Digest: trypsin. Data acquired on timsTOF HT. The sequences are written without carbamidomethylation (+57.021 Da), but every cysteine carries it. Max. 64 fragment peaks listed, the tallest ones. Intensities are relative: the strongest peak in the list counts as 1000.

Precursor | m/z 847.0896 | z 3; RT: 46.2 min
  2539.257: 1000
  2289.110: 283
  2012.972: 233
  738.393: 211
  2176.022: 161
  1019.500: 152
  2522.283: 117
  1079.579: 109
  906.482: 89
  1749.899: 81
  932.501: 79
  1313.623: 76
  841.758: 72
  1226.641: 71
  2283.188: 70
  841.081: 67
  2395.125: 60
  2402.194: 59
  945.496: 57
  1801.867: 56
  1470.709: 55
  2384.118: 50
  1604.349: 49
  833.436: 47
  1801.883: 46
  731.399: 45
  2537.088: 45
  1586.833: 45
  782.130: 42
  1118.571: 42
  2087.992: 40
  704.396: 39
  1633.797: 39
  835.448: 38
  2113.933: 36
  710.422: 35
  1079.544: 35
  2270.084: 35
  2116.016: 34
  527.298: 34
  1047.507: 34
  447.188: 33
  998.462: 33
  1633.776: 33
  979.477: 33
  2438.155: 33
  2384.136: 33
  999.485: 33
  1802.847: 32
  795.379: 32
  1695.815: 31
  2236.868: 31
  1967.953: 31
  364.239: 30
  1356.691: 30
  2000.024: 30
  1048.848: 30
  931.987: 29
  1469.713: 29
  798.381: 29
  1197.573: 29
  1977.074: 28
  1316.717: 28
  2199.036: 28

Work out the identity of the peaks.
704.396: y6, 833.436: y7 +E, 932.501: y8 +V, 1079.579: y9 +F, 1226.641: y10 +F, 1470.709: y12 +DE, 1633.776: y13 +Y, 1801.867: y15 +PA, 2012.972: y17 +PN, 2176.022: y18 +Y, 2289.110: y19 +I, 2402.194: y20 +I, 364.239: b3 +HII, 527.298: b4 +Y, 738.393: b6 +PN, 835.448: b7 +P, 906.482: b8 +A, 1313.623: b11 +YDE, 998.462: y17-17^2, 795.379: b13-18^2, 841.081: parent-18^3, 2539.257: parent, 447.188: internal PAYD

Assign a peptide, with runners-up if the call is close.
HIIYPNPAYDEFFVENIDKSK
Assignment confidence: very strong

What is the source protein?
T9SS C-terminal target domain-containing protein (D1632_13800, A0A3M7L7E8), residues 357 to 377.